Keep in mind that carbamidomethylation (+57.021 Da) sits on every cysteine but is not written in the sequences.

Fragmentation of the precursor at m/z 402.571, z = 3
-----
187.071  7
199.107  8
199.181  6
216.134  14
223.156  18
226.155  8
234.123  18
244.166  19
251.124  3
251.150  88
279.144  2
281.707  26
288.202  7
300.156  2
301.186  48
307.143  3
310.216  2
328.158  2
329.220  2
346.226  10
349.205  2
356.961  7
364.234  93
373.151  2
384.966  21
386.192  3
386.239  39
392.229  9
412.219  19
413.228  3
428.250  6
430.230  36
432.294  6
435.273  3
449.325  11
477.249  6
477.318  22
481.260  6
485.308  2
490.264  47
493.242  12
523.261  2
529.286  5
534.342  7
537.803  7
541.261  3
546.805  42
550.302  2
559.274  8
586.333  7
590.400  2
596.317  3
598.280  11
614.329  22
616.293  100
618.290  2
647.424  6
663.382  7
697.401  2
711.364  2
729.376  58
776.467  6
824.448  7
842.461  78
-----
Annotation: 244.166 [y2 +PK], 301.186 [y3 +G], 430.230 [y4 +E], 559.274 [y5 +Q[+0.9840]], 616.293 [y6 +G], 729.376 [y7 +L], 842.461 [y8 +L], 490.264 [y9 2+ +H], 546.805 [y10 2+ +L], 364.234 [b3 +ILH], 477.318 [b4 +L], 590.400 [b5 +L], 647.424 [b6 +G], 776.467 [b7 +Q[+0.9840]], 226.155 [y2-H2O], 412.219 [y4-H2O], 541.261 [y5-H2O], 598.280 [y6-H2O], 711.364 [y7-H2O], 824.448 [y8-H2O], 481.260 [y9-H2O 2+], 537.803 [y10-H2O 2+], 346.226 [b3-H2O], 199.181 [a2], 449.325 [a4], 187.071 [internal-GQ[+0.9840]], 223.156 [internal-LH-CO], 251.150 [internal-LH], 300.156 [internal-LGQ[+0.9840]]
Potential peptides:
1. ILHLLGQ[+0.9840]EGPK	secure, 99%
Chemical formula: C55H92N14O16
Matched intensity: 74%
Protein: Coatomer subunit gamma-1 (COPG1, Q9Y678)
Protein's organism: Homo sapiens

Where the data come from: Origin (species): Homo sapiens. Sample conditions: run type: fraction series; material: cell lysate tryptic digest; method: 2D SCX-RP UHPLC-MS/MS, long gradients; fraction: SCX 100 mM salt step. Digested with trypsin. The spectra were recorded with HCD fragmentation.